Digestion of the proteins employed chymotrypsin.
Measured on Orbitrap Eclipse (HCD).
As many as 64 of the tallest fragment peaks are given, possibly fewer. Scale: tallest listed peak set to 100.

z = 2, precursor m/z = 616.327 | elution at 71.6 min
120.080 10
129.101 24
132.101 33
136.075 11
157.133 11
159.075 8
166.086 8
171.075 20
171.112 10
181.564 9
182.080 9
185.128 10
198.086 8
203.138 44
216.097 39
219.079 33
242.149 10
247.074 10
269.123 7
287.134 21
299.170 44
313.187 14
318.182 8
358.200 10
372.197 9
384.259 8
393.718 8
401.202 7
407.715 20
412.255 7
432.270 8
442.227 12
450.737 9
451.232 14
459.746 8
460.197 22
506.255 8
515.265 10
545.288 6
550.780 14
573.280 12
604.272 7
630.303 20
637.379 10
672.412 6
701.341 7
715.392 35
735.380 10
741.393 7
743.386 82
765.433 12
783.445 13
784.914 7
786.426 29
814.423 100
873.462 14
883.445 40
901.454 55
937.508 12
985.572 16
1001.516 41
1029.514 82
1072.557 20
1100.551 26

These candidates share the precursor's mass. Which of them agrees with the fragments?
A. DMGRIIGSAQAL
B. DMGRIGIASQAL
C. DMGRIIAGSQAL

DMGRIGIASQAL, labeled B. The b and y ions that match come to 14 for A, 17 for B and 14 for C.

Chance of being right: 99%
Annotated peaks: 132.101 [y1], 159.075 [internal AS], 171.112 [internal IG], 185.128 [y2-H2O], 198.086 [internal SQ-H2O], 203.138 [y2], 216.097 [internal SQ], 219.079 [a2], 242.149 [internal GIA], 247.074 [b2], 269.123 [internal ASQ-H2O], 287.134 [internal ASQ], 313.187 [y3-H2O], 372.197 [b7^2], 401.202 [y4-NH3], 407.715 [b8^2], 442.227 [b9-H2O^2], 451.232 [b9^2], 460.197 [b4], 506.255 [b10-H2O^2], 515.265 [b10^2], 545.288 [a5], 550.780 [b11^2], 573.280 [b5], 630.303 [b6], 715.392 [a7], 743.386 [b7], 786.426 [a8], 814.423 [b8], 873.462 [a9], 883.445 [b9-H2O], 901.454 [b9], 985.572 [y10], 1001.516 [a10], 1029.514 [b10], 1072.557 [a11], 1100.551 [b11]